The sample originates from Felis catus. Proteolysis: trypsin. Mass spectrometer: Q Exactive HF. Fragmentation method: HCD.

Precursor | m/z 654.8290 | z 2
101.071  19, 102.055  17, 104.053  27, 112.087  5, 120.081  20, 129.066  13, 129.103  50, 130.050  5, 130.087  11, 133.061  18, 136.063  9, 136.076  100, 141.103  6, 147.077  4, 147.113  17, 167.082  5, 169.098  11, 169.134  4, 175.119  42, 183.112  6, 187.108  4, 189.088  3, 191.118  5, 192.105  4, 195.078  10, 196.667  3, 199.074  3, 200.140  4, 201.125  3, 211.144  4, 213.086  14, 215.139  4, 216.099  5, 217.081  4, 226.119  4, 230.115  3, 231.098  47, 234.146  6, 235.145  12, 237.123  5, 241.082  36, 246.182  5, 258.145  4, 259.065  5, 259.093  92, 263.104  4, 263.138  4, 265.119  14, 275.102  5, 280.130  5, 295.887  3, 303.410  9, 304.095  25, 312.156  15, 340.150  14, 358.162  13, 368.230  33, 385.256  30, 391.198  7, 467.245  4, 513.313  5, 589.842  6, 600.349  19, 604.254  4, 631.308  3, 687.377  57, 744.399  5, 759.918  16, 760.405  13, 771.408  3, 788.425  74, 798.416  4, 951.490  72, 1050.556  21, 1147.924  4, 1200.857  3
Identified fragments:
* 101.071 = Q immonium
* 102.055 = a1
* 112.087 = R-NH3 immonium
* 136.076 = Y immonium
* 175.119 = y1
* 189.088 = int TS
* 211.144 = int PL
* 216.099 = int SQ
* 226.119 = int QP
* 231.098 = a2
* 235.145 = int VY-CO
* 237.123 = int YT-CO
* 241.082 = b2-H2O
* 259.093 = b2
* 263.138 = int VY
* 265.119 = int YT
* 340.150 = b3-H2O
* 358.162 = b3
* 368.230 = y3-NH3
* 385.256 = y3
* 467.245 = y8-H2O²⁺
* 513.313 = y4
* 600.349 = y5
* 604.254 = b5-H2O
* 687.377 = y6
* 771.408 = y7-NH3
* 788.425 = y7
* 951.490 = y8
* 1050.556 = y9
ID: EEVYTSSQPLR
Confidence: 0.99
Close rivals: none found
Modified residues: none | Molecular formula: C56H89N15O21 | Explained intensity: 65% | Neutral mass: 1307.643 Da | Order taken from the database: P9-L10